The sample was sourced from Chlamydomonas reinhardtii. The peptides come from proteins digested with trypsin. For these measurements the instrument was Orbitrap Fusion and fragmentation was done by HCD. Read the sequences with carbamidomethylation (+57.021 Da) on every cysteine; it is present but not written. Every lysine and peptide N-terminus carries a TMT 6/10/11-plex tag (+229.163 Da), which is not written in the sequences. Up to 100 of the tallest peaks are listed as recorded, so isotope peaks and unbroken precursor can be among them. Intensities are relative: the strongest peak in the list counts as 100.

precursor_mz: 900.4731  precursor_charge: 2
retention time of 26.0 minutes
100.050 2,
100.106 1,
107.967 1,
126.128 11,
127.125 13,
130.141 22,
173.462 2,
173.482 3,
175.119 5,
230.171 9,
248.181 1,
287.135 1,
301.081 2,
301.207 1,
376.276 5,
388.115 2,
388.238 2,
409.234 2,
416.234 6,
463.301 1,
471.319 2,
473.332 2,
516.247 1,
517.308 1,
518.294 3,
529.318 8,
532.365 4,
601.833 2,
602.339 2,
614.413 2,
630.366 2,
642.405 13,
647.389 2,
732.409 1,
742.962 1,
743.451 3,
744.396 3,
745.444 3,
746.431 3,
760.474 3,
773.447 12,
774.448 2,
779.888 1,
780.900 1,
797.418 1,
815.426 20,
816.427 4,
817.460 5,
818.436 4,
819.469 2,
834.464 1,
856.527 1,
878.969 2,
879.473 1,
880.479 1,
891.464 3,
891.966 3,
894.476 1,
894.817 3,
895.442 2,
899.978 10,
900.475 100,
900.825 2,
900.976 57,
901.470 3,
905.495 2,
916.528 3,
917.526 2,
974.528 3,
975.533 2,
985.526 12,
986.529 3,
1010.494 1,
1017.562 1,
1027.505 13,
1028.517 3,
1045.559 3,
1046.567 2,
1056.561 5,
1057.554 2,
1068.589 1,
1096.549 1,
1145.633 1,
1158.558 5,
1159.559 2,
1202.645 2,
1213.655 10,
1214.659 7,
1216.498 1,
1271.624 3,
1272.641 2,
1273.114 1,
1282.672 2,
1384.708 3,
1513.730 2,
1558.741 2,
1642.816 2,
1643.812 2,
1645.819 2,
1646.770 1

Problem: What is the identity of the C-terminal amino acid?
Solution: It is arginine (R).

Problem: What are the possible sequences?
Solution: GELLMPDAPETIER (firm)

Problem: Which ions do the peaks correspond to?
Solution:
126.128  tag reporter
127.125  tag reporter
130.141  tag reporter
175.119  y1
230.171  whole tag
287.135  y2-NH3
388.238  a2
416.234  b2
518.294  y4
529.318  b3
642.405  b4
744.396  y6
745.444  a5
773.447  b5
774.448  b5 M+1
797.418  y7-H2O
815.426  y7
816.427  y7 M+1
891.464  parent-H2O++
891.966  parent-H2O++ M+1
900.475  parent++
900.976  parent++ M+1
901.470  parent++ M+2
985.526  b7
986.529  b7 M+1
1010.494  y9-NH3
1027.505  y9
1028.517  y9 M+1
1056.561  b8
1158.558  y10
1159.559  y10 M+1
1271.624  y11
1282.672  b10
1384.708  y12

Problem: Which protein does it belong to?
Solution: Coatomer subunit beta (CHLRE_04g217921v5, A0A2K3DTG4), residues 166 to 179.

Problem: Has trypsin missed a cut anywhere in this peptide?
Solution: None were missed.